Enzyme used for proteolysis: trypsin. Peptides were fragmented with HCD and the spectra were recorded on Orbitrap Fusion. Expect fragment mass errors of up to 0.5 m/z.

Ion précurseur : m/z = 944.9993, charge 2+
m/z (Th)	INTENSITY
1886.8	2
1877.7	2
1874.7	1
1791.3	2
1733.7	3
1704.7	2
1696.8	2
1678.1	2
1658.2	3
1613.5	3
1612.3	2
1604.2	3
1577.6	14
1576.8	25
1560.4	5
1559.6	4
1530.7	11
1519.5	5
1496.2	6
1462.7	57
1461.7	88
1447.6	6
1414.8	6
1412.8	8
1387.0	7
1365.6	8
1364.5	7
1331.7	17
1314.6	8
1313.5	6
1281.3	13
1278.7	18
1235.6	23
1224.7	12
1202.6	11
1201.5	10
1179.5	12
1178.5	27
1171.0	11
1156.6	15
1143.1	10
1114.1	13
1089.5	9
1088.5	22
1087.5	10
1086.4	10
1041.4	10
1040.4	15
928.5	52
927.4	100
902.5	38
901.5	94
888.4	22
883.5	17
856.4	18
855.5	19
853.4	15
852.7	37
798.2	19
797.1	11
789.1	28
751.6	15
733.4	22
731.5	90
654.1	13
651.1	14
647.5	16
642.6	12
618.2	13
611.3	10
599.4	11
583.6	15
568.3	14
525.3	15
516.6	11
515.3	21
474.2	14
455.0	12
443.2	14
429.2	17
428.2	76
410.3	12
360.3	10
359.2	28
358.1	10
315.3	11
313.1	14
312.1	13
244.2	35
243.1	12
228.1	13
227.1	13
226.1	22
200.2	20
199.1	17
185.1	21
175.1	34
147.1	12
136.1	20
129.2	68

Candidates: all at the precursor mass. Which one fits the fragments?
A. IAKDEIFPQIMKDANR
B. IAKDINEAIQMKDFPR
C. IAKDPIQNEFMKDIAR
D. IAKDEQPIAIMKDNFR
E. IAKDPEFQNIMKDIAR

Choice E, IAKDPEFQNIMKDIAR. Match counts for b and y ions: 13 for A, 13 for B, 18 for C, 11 for D and 22 for E.

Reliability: near certain, 99%
What each peak is: y1 (175.1) | b2 (185.1) | y2-H2O (228.1) | b3 (313.1) | y3 (359.2) | y3 iso1 (360.3) | b4-H2O (410.3) | b4 (428.2) | b4 iso1 (429.2) | y4 (474.2) | b5 (525.3) | y12^2 (731.5) | y6 (733.4) | y13^2 (789.1) | y14^2 (852.7) | y15^2 (888.4) | a8 (901.5) | y9 (1088.5) | y9 iso1 (1089.5) | b10 (1156.6) | y10 (1235.6) | y11 (1364.5) | y12 (1461.7) | y12 iso1 (1462.7) | b13 (1530.7) | y13-NH3 (1559.6) | y13 (1576.8) | y13 iso1 (1577.6) | b15-H2O (1696.8)